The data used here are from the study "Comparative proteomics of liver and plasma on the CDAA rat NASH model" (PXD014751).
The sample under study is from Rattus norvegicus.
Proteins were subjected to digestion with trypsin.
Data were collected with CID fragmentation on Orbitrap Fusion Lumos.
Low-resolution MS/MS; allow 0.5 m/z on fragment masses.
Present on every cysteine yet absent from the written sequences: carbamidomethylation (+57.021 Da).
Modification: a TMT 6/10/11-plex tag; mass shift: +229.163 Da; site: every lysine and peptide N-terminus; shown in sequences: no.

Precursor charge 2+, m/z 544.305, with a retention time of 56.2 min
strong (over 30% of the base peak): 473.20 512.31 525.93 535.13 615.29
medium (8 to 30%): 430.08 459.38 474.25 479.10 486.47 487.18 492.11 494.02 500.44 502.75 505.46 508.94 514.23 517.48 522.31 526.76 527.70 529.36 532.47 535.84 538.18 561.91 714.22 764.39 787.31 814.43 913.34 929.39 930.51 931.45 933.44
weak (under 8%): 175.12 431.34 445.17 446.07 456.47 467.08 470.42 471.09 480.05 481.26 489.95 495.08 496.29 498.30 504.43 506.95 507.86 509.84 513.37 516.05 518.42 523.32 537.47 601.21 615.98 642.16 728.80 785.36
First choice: AATASPGAGR
Estimated probability: 80%
Measured neutral mass: 1086.595 Da
What each peak is: 175.12 [y1] | 445.17 [a3] | 473.20 [b3] | 474.25 [b3+i] | 535.13 [precursor-H2O^2] | 615.29 [y7] | 785.36 [b7] | 787.31 [y9] | 913.34 [b9]